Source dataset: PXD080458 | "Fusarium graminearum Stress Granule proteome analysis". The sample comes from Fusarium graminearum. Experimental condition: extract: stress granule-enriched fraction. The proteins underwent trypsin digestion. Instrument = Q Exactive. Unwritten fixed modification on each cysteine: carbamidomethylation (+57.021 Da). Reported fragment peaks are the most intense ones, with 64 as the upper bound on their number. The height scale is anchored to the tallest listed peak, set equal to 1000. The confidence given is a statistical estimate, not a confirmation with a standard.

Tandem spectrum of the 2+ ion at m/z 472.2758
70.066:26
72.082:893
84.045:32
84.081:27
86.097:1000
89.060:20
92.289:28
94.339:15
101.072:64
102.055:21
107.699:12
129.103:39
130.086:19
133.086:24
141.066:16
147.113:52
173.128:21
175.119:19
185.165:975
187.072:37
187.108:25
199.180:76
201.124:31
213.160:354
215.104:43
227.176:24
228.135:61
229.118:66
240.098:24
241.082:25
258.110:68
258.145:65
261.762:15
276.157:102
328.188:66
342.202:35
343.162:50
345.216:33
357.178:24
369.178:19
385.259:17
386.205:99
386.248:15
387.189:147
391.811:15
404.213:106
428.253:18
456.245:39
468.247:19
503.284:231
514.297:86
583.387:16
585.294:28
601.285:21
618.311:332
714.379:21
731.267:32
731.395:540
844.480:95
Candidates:
  VLIDVQEK - 0.99
Mods: none
Molecular formula: C42H74N10O14
Calculated mass: 942.5386 Da
Explained intensity: 91%
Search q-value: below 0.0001
Taxon: Gibberella zeae
Precursor neutral mass: 942.537 Da
Residues the ladder does not order: none
Assigned peaks: 86.097 = imm L/I, 185.165 = a2, 72.082 = imm V, 731.395 = y6, 213.160 = b2, 618.311 = y5, 503.284 = y4, 387.189 = y3-NH3, 404.213 = y3, 276.157 = y2, 386.205 = y3-H2O, 844.480 = y7, 199.180 = LI-CO internal, 258.110 = QE internal, 328.188 = IDV internal, 229.118 = ID internal, 258.145 = y2-H2O, 101.072 = imm Q, 228.135 = VQ internal, 147.113 = y1, 343.162 = DVQ internal, 215.104 = DV internal, 456.245 = IDVQ internal, 129.103 = y1-H2O, 342.202 = LID internal, 84.045 = imm E-H2O, 201.124 = ID-CO internal, 84.081 = imm K-NH3, 187.108 = DV-CO internal, 240.098 = QE-H2O internal, 357.178 = VQE internal, 227.176 = LI internal, 102.055 = imm E, 601.285 = y5-NH3, 130.086 = y1-NH3